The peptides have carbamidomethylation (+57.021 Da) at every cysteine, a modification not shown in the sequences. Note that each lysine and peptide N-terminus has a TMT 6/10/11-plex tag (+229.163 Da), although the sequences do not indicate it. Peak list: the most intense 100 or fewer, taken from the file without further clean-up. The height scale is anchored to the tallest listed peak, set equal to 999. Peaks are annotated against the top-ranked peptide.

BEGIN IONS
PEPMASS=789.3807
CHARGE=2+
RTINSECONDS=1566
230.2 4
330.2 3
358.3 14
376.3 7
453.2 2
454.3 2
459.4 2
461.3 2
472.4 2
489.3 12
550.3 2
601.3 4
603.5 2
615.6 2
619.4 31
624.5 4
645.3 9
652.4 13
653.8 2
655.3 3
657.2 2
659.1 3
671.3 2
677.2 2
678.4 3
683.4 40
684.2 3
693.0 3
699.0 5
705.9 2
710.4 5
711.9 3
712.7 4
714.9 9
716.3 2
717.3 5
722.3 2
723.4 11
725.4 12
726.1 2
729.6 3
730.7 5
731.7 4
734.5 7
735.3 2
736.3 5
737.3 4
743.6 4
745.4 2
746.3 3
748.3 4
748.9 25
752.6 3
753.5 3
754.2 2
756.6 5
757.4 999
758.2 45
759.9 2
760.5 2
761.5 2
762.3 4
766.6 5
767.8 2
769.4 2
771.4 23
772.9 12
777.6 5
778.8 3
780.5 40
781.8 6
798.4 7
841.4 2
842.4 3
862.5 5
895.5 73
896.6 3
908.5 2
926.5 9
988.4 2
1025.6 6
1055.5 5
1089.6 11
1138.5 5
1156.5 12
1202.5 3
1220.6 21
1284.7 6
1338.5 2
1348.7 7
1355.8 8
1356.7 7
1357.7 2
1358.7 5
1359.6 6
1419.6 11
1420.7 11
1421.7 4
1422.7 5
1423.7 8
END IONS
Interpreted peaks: 683.4: y3; 1220.6: y7; 895.5: b5; 896.6: b5 M+1
Top candidate: QMYQDCM(ox)K, probability 90%
Modifications: oxidation on M7
Precursor mass error: +0.9 ppm
Matched intensity: 8%
Neutral mass: 1576.747 Da
Order not shown by the fragments: M2-D5, C6-K8

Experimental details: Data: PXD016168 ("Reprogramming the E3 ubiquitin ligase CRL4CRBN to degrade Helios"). Sample organism: Homo sapiens. Sample details: run type: fraction series; strain: Jurkat; material: cells; health: T-cell acute lymphoblastic leukemia cell line; time: 4 hours; tmt channels: vehicle (DMSO) x3, ALV1 1 µM, ALV2 1 µM; fraction: 8. enzyme=trypsin. MS/MS on Orbitrap Fusion Lumos, fragmentation by CID. MS2 resolution: low (0.5 m/z tolerance).